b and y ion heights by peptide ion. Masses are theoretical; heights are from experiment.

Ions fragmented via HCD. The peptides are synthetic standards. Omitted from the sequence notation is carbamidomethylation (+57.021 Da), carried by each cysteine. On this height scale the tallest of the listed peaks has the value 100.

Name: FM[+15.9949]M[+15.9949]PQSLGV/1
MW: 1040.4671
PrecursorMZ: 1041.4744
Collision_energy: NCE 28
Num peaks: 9
295.111 25 b2
375.224 3 y4
442.146 48 b3
503.282 3 y5
600.335 100 y6
667.258 17 b5
747.371 20 y7
754.290 14 b6
867.374 32 b7

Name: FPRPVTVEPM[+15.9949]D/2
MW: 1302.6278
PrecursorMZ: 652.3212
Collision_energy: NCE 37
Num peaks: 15
134.045 1 y1
281.080 44 y2
299.179 1 b5²⁺
349.703 2 b6²⁺
378.133 100 y3
399.237 1 b7²⁺
401.230 13 b3
463.758 2 b8²⁺
498.282 1 b4
512.285 1 b9²⁺
597.351 4 b5
698.398 12 b6
797.467 17 b7
926.509 79 b8
1023.562 1 b9

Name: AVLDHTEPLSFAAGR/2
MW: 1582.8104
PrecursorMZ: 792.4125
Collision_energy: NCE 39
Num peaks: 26
171.113 27 b2
175.119 19 y1
232.140 7 y2
284.197 2 b3
303.178 8 y3
374.215 10 y4
399.224 4 b4
409.730 1 y8²⁺
432.217 1 b8²⁺
521.283 9 y5
536.283 8 b5
593.304 5 y11²⁺
608.315 14 y6
637.330 5 b6
650.818 1 y12²⁺
707.360 1 y13²⁺
721.399 6 y7
766.373 4 b7
818.452 100 y8
947.495 30 y9
976.510 1 b9
1048.542 42 y10
1063.542 1 b10
1185.601 12 y11
1300.628 6 y12
1413.712 2 y13

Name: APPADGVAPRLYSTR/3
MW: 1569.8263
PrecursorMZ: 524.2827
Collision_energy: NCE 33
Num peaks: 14
169.097 11 b2
175.119 5 y1
266.150 1 b3
337.187 1 b4
363.199 1 y3
446.754 1 y7²⁺
482.272 1 y8²⁺
531.806 1 y9²⁺
560.317 24 y10²⁺
617.831 8 y11²⁺
639.346 1 y5
653.349 11 y12²⁺
701.875 100 y13²⁺
750.402 2 y14²⁺

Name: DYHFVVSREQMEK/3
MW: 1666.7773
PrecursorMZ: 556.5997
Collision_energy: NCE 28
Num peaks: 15
147.113 32 y1
279.098 5 b2
407.196 3 y3
416.156 41 b3
454.219 3 y7²⁺
503.753 14 y8²⁺
553.287 30 y9²⁺
563.225 9 b4
626.821 100 y10²⁺
631.302 20 b10²⁺
662.293 8 b5
695.351 71 y11²⁺
696.822 11 b11²⁺
761.343 21 b12²⁺
1006.499 4 y8

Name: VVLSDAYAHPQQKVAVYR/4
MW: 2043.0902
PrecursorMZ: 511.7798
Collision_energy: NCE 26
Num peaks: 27
175.119 2 y1
199.144 38 b2
304.182 1 y5²⁺
312.228 2 b3
338.182 1 y2
368.229 1 y6²⁺
409.232 2 y10³⁺
437.251 1 y3
487.265 4 y12³⁺
508.288 8 y4
510.944 7 y13³⁺
544.814 19 y9²⁺
549.286 16 y14³⁺
578.297 45 y15³⁺
607.356 6 y5
613.344 12 y10²⁺
615.992 100 y16³⁺
648.862 16 y11²⁺
649.015 6 y17³⁺
730.394 22 y12²⁺
735.451 1 y6
765.912 19 y13²⁺
823.426 47 y14²⁺
863.510 1 y7
866.942 64 y15²⁺
923.484 2 y16²⁺
1088.621 7 y9

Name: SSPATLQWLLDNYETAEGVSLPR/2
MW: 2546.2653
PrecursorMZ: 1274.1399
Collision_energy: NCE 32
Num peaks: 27
175.119 6 y1
272.172 56 y2
343.161 8 b4
385.256 14 y3
444.209 15 b5
472.288 63 y4
557.293 15 b6
571.356 10 y5
628.378 58 y6
668.331 4 y12²⁺
685.352 17 b7
757.420 29 y7
828.457 27 y8
871.431 22 b8
929.505 41 y9
984.515 17 b9
1058.548 40 y10
1097.599 4 b10
1187.108 9 y21²⁺
1221.611 33 y11
1335.654 58 y12
1450.681 83 y13
1489.732 3 b13
1563.765 100 y14
1676.849 71 y15
1862.928 52 y16
1990.987 19 y17

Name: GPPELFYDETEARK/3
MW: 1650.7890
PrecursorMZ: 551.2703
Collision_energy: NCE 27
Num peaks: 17
147.113 5 y1
155.081 17 b2
252.134 2 b3
374.251 2 y3
494.261 3 b5
503.294 1 y4
506.241 1 y8²⁺
579.775 4 y9²⁺
604.341 3 y5
636.317 8 y10²⁺
700.838 6 y11²⁺
733.384 4 y6
749.365 100 y12²⁺
848.411 4 y7
1011.474 4 y8
1158.543 3 y9
1271.627 2 y10

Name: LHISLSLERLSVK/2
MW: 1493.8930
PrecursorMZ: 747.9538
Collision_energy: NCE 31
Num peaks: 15
147.113 11 y1
246.181 7 y2
251.150 100 b2
364.234 36 b3
451.266 12 b4
602.398 7 y5
622.882 8 y11²⁺
625.367 6 b11²⁺
674.901 5 b12²⁺
691.412 20 y12²⁺
844.525 5 y7
931.557 23 y8
1044.641 9 y9
1131.673 60 y10
1244.757 61 y11

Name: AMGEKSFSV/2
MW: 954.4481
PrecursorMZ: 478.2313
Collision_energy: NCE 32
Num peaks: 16
118.086 31 y1
203.085 29 b2
205.118 33 y2
260.106 7 b3
352.187 1 y3
389.149 5 b4
439.219 2 y4
442.713 3 y8²⁺
517.244 2 b5
567.314 26 y5
604.276 8 b6
696.356 7 y6
751.344 8 b7
753.378 100 y7
838.376 6 b8
884.418 6 y8